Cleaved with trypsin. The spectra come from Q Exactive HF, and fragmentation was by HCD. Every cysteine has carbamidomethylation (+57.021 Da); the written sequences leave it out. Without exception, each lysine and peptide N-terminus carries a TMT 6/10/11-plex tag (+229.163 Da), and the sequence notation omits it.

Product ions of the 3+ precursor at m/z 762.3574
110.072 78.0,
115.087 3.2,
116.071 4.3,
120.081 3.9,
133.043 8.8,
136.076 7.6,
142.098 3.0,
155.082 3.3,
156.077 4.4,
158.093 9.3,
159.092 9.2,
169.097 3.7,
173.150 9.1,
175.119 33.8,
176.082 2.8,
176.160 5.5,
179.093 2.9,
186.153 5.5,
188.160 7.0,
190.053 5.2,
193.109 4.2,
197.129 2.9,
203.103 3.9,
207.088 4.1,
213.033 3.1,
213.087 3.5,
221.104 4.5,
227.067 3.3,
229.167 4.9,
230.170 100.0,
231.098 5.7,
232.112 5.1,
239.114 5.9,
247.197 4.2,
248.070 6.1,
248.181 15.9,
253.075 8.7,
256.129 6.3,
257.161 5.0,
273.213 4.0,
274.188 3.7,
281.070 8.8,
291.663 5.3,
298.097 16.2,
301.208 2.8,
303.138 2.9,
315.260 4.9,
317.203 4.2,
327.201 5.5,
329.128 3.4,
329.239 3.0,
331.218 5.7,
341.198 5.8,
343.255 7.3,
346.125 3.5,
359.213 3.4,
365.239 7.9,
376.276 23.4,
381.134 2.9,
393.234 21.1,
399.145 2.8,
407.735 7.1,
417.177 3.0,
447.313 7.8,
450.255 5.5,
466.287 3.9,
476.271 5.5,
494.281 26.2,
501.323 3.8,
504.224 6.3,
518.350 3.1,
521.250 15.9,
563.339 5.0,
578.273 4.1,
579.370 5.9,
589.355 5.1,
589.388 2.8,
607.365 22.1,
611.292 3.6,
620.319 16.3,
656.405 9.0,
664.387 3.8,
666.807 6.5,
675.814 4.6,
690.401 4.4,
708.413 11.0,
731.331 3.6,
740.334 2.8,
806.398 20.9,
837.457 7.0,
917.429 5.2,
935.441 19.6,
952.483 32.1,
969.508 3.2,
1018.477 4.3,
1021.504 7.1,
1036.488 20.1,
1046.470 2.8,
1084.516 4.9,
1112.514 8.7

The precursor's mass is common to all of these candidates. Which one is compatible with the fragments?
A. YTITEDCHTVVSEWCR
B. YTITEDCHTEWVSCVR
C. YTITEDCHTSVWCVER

B
Compare the matched b and y ions: 11 for A, 16 for B and 11 for C.

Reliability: confident, 99%
Peak labels: Imm-H = 110.072; Imm-C(cam) = 133.043; Imm-Y = 136.076; y1-NH3 = 158.093; Imm-W = 159.092; y1 = 175.119; internal TE-CO = 203.103; internal TE-H2O = 213.087; internal HT-H2O = 221.104; cleaved tag = 230.170; internal TE = 231.098; internal HT = 239.114; internal SC = 248.070; y2-NH3 = 257.161; y2 = 274.188; internal CH = 298.097; internal TED = 346.125; a1 = 365.239; internal CHT-H2O = 381.134; b1 = 393.234; internal CHT = 399.145; internal TEW = 417.177; a2 = 466.287; b2-H2O = 476.271; b2 = 494.281; y4-NH3 = 504.224; y4 = 521.250; y9-H2O++ = 578.273; a3 = 579.370; b3-H2O = 589.355; b3 = 607.365; y5 = 620.319; b9-H2O++ = 666.807; b9++ = 675.814; b4-H2O = 690.401; b4 = 708.413; b10-H2O++ = 731.331; b10++ = 740.334; y6 = 806.398; b5 = 837.457; y7-H2O = 917.429; y7 = 935.441; b6 = 952.483; y8-H2O = 1018.477; y8 = 1036.488; a7 = 1084.516; b7 = 1112.514